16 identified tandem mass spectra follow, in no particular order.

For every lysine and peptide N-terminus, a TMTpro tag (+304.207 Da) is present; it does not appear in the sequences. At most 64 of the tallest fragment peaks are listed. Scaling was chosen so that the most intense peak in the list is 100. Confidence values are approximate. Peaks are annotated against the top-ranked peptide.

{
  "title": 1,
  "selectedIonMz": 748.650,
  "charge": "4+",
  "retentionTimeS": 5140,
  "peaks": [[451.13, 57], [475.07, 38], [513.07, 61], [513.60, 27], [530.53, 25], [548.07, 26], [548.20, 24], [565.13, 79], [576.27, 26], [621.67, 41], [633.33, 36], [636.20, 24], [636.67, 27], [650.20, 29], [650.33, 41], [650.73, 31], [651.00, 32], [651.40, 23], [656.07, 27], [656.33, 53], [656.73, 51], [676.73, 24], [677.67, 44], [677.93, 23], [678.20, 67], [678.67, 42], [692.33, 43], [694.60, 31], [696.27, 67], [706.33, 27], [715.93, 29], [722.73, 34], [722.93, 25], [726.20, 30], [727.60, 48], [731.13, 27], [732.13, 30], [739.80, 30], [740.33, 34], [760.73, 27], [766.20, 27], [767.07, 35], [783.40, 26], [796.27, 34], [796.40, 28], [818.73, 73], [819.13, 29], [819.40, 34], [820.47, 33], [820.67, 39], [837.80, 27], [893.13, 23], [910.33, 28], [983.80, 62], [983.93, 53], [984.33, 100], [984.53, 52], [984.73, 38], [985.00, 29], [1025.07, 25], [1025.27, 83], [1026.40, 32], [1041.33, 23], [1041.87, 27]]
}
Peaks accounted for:
- 451.13: y1
- 475.07: b2
- 548.07: y2-NH3 or a3
- 565.13: y2
- 576.27: b3
- 633.33: b4
- 678.20: y3-H2O or y9++
- 696.27: y3
- 767.07: y4
- 796.27: b5
- 818.73: b13++
- 820.67: y12++
- 910.33: b6
- 984.33: y15++
- 1025.27: b7
- 1026.40: b7 M+1
- 1041.87: y16++
Interpretation: AVTGYNDPETGNIISLFQAMNK
Assignment confidence: secure
Explained intensity: 35%

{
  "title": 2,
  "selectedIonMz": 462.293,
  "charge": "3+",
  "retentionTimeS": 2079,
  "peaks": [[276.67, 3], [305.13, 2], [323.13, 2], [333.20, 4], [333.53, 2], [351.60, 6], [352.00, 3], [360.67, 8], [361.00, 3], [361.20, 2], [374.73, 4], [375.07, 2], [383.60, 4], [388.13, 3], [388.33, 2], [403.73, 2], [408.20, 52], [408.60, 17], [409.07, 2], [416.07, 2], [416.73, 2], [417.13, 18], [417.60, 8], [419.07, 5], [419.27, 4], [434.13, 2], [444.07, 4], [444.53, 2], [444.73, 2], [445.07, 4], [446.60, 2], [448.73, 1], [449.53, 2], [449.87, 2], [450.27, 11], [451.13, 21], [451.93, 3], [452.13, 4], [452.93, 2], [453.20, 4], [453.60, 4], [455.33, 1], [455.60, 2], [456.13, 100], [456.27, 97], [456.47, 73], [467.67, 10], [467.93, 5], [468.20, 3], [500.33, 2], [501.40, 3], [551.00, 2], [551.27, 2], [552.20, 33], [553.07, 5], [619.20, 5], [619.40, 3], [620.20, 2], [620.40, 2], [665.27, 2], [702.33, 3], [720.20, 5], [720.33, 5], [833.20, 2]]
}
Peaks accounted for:
- 383.60: y4++
- 408.20: b5-H2O++
- 417.13: b5++
- 451.13: y1
- 456.13: parent-H2O+++
- 467.67: b6++
- 552.20: y2
- 553.07: y2 M+1
- 619.20: b3
- 665.27: y3
- 720.20: b4
Interpretation: SQVTLTK
Assignment confidence: probable
Explained intensity: 43%

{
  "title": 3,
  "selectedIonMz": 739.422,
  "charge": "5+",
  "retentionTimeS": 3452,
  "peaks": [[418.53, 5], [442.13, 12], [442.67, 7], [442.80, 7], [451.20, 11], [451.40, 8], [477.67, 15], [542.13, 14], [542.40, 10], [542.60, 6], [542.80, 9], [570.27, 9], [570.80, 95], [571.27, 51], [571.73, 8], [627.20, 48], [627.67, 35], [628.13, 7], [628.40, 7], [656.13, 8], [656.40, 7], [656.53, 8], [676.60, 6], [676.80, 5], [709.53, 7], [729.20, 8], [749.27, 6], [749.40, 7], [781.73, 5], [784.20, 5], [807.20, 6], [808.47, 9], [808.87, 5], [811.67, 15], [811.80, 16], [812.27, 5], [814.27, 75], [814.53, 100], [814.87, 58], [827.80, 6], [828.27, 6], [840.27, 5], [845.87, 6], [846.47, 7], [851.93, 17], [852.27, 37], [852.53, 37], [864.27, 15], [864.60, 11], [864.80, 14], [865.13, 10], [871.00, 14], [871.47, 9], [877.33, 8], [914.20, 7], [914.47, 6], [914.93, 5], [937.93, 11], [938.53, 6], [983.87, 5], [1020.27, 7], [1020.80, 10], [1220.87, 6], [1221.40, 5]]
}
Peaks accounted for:
- 451.20: y1
- 542.40: y4++
- 570.80: y5++
- 627.67: y6++
- 656.53: y13+++
- 846.47: b5-H2O
- 864.60: b5
- 1020.27: b13++
- 1220.87: b17++
Interpretation: NGFIQSLKDDPSQSTNVLGEAKK
Assignment confidence: secure
Explained intensity: 19%

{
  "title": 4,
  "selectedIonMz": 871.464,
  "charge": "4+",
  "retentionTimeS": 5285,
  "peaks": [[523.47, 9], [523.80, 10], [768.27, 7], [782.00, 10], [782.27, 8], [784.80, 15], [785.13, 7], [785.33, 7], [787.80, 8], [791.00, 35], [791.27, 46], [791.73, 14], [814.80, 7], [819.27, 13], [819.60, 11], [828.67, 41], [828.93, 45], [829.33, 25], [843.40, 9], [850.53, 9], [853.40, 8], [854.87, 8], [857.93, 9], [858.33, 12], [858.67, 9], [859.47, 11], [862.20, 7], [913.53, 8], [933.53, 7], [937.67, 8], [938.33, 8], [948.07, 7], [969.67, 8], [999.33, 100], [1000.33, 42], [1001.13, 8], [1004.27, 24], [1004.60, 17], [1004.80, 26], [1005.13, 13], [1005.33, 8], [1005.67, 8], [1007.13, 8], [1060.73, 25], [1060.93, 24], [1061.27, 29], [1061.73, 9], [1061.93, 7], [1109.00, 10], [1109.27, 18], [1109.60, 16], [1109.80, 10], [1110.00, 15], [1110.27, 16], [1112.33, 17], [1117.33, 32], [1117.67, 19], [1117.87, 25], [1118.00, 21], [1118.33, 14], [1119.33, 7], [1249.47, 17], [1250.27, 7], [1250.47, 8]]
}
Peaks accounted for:
- 784.80: b8++
- 791.27: b14+++
- 828.67: b15+++
- 858.33: b9++
- 999.33: y8
- 1000.33: y8 M+1
- 1004.80: b11++
- 1060.93: b12++ or b21+++
- 1112.33: y9
- 1117.33: b13++
- 1249.47: y10
- 1250.27: y10 M+1
Interpretation: FNKEQQNAFYEILHLPNLNEEQR
Assignment confidence: probable
Explained intensity: 36%

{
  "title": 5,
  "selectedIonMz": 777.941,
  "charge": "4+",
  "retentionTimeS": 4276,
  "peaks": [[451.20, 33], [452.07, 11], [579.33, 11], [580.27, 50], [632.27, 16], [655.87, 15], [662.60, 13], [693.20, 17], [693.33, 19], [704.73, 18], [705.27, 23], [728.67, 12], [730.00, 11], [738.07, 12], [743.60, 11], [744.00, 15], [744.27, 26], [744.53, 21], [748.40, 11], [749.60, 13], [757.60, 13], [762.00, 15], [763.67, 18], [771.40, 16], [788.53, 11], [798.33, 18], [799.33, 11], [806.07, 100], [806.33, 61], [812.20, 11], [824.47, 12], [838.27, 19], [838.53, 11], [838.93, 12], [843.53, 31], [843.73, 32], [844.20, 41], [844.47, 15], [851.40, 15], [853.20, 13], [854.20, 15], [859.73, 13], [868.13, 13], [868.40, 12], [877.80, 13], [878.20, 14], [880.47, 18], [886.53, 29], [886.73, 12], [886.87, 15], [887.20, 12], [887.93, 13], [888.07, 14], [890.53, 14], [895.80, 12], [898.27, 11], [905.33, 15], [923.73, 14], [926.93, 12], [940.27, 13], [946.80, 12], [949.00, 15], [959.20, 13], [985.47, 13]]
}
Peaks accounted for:
- 451.20: y1
- 452.07: y1 M+1
- 580.27: y2
- 693.33: y3
- 757.60: b11++
- 843.73: b13++
- 923.73: y11++
- 959.20: y12++
Interpretation: LNEGVVEFASYGDLKNAIEK
Assignment confidence: probable
Explained intensity: 16%

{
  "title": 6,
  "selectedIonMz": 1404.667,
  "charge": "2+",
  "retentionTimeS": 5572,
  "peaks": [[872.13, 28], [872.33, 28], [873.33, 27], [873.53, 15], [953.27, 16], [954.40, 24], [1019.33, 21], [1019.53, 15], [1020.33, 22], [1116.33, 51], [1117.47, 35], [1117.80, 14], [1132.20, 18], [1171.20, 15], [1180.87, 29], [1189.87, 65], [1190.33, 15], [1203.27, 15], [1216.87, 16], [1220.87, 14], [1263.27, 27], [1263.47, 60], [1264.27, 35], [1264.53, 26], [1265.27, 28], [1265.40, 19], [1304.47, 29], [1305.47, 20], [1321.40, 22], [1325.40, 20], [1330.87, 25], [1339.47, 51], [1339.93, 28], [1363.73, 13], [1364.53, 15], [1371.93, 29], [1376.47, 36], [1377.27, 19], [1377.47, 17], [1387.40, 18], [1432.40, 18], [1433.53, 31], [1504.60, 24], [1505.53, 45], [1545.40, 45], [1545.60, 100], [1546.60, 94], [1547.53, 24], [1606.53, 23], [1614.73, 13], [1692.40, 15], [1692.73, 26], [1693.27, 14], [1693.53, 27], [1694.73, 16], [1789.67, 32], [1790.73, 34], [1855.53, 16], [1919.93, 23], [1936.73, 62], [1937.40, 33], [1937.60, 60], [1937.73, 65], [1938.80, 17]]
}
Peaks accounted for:
- 872.33: y8
- 953.27: b5
- 1019.33: y9
- 1116.33: b6
- 1117.47: b6 M+1
- 1263.47: y11
- 1264.27: y11 M+1
- 1304.47: b8
- 1305.47: b8 M+1
- 1376.47: y12
- 1377.27: y12 M+1
- 1432.40: b9
- 1504.60: y13
- 1545.60: b10
- 1546.60: b10 M+1
- 1692.73: y15
- 1789.67: b12
- 1790.73: b12 M+1
- 1936.73: b13
Interpretation: DIEQYYSTQIDEM[Oxidation]PMNVADLI
Assignment confidence: probable
Explained intensity: 39%

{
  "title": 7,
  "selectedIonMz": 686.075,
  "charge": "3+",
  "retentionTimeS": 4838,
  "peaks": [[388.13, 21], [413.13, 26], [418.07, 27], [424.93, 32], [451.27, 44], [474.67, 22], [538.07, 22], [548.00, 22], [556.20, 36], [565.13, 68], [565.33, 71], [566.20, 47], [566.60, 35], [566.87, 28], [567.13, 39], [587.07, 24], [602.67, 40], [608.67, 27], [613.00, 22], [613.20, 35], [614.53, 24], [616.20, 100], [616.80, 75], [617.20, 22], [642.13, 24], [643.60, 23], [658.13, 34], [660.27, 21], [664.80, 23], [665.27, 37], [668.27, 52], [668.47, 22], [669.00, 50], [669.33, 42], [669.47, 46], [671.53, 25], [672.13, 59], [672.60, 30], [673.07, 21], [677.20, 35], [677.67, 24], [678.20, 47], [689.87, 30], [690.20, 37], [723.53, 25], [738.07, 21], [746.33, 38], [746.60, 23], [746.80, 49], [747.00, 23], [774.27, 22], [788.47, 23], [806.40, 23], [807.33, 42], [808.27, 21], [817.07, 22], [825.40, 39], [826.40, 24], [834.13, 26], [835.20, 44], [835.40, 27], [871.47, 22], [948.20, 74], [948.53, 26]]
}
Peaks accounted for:
- 418.07: b1
- 451.27: y1
- 565.33: y2
- 566.60: b8++
- 616.20: b9++
- 678.20: y3
- 689.87: b10++
- 746.33: b11++
- 788.47: b4-H2O
- 806.40: b4
- 825.40: y4
- 826.40: y4 M+1
Interpretation: IQLFGPDGVFLNK
Assignment confidence: secure
Explained intensity: 23%

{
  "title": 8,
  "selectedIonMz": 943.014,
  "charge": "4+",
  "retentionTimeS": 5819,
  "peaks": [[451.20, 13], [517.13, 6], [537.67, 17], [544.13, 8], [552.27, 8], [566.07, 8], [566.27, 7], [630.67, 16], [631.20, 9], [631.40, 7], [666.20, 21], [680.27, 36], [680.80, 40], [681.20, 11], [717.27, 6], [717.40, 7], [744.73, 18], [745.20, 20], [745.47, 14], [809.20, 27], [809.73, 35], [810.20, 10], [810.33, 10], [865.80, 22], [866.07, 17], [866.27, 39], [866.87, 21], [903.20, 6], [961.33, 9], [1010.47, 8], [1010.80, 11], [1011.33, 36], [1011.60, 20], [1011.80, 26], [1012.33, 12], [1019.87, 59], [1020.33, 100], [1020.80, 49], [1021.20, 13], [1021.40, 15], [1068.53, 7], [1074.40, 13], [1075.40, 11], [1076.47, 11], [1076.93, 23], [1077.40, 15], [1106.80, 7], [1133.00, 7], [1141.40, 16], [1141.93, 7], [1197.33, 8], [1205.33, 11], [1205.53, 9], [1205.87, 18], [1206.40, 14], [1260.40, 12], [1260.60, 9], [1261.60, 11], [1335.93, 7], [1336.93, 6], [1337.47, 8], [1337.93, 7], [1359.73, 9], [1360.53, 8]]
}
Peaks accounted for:
- 451.20: y1
- 517.13: b2
- 552.27: y2
- 666.20: y3
- 717.40: b4
- 809.73: b12++
- 866.27: b13++
- 1020.33: y16++
- 1076.93: y17++
- 1141.40: y18++
- 1205.87: y19++
- 1260.60: b9
- 1359.73: b10
- 1360.53: b10 M+1
Interpretation: LVTVDEIGEVEELPLNESADITFATLNTK
Assignment confidence: probable
Explained intensity: 29%

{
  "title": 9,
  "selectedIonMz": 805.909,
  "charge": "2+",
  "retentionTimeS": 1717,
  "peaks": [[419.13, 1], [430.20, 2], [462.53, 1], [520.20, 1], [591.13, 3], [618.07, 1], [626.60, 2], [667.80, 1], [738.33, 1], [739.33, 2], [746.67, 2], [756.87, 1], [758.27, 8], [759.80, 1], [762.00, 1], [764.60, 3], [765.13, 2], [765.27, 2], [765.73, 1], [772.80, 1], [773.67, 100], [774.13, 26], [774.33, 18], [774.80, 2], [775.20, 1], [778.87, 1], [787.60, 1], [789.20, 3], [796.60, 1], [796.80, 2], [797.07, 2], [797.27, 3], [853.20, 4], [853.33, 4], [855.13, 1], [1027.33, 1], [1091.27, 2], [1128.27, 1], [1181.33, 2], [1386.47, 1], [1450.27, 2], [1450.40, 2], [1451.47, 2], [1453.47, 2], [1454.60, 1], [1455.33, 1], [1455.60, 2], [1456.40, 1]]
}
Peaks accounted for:
- 591.13: b3
- 758.27: y7
- 853.33: b5
- 1181.33: b8
Interpretation: NTAM[Oxidation]DAQEALAR
Assignment confidence: probable
Explained intensity: 7%

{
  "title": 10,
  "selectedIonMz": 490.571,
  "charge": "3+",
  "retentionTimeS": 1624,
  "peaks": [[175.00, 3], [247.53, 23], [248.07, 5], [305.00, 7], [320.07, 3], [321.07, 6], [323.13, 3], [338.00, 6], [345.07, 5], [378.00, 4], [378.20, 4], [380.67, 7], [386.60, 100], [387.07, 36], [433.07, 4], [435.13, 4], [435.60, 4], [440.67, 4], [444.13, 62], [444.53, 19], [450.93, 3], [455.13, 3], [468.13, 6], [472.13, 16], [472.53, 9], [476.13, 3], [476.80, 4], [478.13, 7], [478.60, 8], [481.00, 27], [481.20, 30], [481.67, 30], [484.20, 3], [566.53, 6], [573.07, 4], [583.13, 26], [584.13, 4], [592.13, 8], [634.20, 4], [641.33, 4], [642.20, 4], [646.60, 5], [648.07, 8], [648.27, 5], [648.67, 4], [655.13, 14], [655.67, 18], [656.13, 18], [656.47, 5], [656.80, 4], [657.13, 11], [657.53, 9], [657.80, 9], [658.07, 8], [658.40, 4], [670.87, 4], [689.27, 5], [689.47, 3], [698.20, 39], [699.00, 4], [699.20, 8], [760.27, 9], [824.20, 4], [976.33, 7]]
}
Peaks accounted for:
- 175.00: y1
- 247.53: y3++
- 320.07: y2-H2O
- 321.07: y2-NH3
- 338.00: y2
- 386.60: y5++
- 444.13: y6++
- 468.13: b1
- 476.13: y3-H2O
- 583.13: b2
- 584.13: b2 M+1
- 592.13: y4-NH3
- 648.07: b7++
- 698.20: b3
- 976.33: b5
Interpretation: YDDYDRYR
Assignment confidence: secure
Explained intensity: 42%

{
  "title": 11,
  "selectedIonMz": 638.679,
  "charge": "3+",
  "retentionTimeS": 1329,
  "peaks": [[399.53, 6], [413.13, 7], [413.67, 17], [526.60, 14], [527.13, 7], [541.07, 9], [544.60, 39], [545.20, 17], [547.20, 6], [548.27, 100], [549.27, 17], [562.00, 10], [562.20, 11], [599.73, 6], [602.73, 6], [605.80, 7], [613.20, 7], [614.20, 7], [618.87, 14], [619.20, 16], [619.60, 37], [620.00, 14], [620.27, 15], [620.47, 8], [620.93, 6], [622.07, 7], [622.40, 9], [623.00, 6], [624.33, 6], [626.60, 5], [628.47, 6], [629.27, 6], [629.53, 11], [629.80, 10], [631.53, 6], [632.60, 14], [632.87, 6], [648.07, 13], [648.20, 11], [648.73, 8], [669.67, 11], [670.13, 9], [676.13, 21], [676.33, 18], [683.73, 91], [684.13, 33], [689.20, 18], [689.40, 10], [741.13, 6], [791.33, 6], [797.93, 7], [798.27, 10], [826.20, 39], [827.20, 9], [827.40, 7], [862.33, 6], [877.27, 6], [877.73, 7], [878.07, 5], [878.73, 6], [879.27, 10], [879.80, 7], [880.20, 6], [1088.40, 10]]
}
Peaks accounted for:
- 413.67: b5++
- 526.60: b7++
- 544.60: y8++
- 548.27: y2
- 549.27: y2 M+1
- 562.20: b8++
- 613.20: y9++
- 619.20: y3
- 619.60: b9++
- 632.60: parent-H2O+++
- 648.07: b10++
- 676.13: y4
- 683.73: b11++
- 689.20: b4
- 791.33: y5
- 798.27: a5
- 826.20: b5
- 827.20: b5 M+1
- 862.33: y6
- 1088.40: y8
Interpretation: ESPAHPEADGAPK
Assignment confidence: secure
Explained intensity: 56%

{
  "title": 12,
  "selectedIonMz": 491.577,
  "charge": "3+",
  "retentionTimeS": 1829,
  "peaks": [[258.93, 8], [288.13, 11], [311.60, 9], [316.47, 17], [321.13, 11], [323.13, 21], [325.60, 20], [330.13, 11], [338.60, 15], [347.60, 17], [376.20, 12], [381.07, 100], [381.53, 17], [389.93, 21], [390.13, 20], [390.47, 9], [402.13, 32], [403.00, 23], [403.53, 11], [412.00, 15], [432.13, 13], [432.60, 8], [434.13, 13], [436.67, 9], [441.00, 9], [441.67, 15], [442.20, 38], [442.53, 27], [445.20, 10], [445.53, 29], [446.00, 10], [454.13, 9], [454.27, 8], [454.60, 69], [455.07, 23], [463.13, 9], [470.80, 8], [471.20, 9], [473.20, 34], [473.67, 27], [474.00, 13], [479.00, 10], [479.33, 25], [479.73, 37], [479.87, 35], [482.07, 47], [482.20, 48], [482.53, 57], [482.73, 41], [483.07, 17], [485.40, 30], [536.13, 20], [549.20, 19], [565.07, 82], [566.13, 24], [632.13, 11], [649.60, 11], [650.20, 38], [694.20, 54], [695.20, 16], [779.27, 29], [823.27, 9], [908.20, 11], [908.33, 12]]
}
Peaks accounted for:
- 288.13: y2
- 347.60: y5++
- 381.07: b4-H2O++
- 390.13: b4++
- 402.13: y3
- 412.00: y6++
- 434.13: b1
- 454.60: b5++
- 463.13: y7++
- 485.40: parent-H2O+++
- 536.13: b6++
- 549.20: b2
- 565.07: y4
- 566.13: y4 M+1
- 649.60: b8++
- 650.20: b3
- 694.20: y5
- 695.20: y5 M+1
- 779.27: b4
- 823.27: y6
- 908.33: b5
Interpretation: EDTEEYNLR
Assignment confidence: secure
Explained intensity: 43%

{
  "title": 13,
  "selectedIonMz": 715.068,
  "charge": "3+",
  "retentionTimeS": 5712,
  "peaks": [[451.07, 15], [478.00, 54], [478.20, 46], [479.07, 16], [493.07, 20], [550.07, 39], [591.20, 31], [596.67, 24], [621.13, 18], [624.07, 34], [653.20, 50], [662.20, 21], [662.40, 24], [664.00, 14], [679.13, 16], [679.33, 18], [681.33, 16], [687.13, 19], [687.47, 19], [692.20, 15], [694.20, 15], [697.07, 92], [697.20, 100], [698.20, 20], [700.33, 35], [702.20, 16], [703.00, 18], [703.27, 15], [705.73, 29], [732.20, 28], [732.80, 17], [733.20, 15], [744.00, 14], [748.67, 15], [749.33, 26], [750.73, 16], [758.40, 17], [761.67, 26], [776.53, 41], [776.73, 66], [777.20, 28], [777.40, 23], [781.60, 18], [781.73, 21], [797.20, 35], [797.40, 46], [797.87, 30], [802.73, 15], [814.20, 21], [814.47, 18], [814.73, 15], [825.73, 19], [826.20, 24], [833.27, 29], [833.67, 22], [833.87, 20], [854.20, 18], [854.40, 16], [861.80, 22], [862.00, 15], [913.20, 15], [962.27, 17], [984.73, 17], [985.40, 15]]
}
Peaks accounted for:
- 478.00: y4
- 591.20: y5
- 662.40: y6 or b9++
- 679.33: b3
- 697.07: b10-H2O++
- 776.73: b12++
- 833.67: b13++
- 862.00: b14++
Interpretation: NIFFSPLSLSAALGM[Oxidation]VR
Assignment confidence: probable
Explained intensity: 20%

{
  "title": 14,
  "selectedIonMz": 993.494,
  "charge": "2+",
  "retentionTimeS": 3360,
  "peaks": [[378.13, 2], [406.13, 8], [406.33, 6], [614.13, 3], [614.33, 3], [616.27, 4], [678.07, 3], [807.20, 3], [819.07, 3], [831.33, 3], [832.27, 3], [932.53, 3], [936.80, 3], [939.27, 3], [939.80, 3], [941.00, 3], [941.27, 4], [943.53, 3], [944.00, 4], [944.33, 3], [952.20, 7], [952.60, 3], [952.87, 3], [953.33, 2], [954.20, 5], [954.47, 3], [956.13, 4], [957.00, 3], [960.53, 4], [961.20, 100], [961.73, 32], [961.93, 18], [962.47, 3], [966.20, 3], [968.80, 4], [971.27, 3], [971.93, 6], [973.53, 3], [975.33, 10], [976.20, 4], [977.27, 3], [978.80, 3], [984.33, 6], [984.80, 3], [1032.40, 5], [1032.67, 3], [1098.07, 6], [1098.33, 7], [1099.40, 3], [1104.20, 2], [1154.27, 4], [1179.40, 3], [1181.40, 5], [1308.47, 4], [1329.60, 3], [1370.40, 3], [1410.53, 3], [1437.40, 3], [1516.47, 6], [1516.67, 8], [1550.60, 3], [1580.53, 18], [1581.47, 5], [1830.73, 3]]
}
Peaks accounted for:
- 378.13: a1
- 406.13: b1
- 616.27: b3
- 678.07: y5
- 807.20: y6
- 832.27: b5
- 954.20: y7
- 984.33: parent-H2O++
- 1032.40: b7
- 1154.27: y9
- 1179.40: b8
- 1308.47: b9
- 1370.40: y11
- 1437.40: b10
- 1550.60: b11
- 1580.53: y13
- 1581.47: y13 M+1
Interpretation: TPLSEAEFEEIM[Oxidation]NR
Assignment confidence: probable
Explained intensity: 20%

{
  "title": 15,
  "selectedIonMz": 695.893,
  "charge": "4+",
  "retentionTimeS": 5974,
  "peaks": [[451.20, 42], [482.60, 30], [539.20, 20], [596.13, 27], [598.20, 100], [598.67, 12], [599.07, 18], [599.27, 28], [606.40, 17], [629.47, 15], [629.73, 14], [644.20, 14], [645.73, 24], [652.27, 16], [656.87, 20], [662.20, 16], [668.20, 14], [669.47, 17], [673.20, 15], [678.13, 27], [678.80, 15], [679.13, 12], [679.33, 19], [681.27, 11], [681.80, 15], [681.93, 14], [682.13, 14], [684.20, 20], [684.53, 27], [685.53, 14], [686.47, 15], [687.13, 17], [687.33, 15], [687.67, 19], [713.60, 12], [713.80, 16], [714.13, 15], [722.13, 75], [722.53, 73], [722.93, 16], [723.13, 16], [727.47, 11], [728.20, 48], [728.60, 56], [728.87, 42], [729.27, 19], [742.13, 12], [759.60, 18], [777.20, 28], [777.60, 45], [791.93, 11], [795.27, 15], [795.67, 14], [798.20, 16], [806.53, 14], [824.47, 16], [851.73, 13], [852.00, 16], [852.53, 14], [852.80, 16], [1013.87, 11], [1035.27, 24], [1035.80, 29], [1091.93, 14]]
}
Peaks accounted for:
- 451.20: y1
- 598.20: y2
- 652.27: b3
- 795.67: y11++ or b13++
- 852.00: b14++
- 1035.80: b17++
Interpretation: TDMIQALGGVEGILEHTLFK
Assignment confidence: secure
Explained intensity: 15%

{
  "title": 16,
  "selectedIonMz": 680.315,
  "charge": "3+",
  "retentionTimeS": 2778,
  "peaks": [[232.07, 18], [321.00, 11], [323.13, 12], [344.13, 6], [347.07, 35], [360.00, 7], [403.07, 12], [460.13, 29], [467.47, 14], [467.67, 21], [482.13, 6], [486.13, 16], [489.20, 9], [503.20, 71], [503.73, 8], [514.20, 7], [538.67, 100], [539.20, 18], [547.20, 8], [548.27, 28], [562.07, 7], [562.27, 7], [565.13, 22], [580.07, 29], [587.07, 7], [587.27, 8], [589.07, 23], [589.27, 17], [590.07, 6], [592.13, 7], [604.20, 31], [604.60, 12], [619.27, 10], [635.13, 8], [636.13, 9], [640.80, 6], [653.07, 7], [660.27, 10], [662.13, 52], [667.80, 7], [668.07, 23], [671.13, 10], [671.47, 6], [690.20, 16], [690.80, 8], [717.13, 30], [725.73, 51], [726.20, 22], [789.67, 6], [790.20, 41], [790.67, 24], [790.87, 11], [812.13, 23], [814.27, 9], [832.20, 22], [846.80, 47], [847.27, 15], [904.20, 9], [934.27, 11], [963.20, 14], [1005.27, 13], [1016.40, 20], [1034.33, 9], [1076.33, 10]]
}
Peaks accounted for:
- 232.07: y2
- 347.07: y3
- 460.13: y4
- 482.13: y9++
- 503.20: b7++
- 538.67: b8++
- 589.07: y5
- 604.20: b9++
- 619.27: b3
- 660.27: y6
- 662.13: b10++
- 690.20: b11++
- 717.13: y7
- 725.73: b12++
- 790.20: b13++
- 832.20: y8
- 846.80: b14++
- 904.20: b15++
- 934.27: b6
- 963.20: y9
- 1005.27: b7
- 1034.33: y10
- 1076.33: b8
Interpretation: DAQDAEAAMDGAELDGR
Assignment confidence: secure
Explained intensity: 56%

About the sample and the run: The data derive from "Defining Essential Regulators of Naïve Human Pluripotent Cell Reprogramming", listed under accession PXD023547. The sample is from Homo sapiens. The digesting enzyme was trypsin. Run on Orbitrap Fusion Lumos, fragmented with CID. Fragment m/z values are accurate only to about 0.5.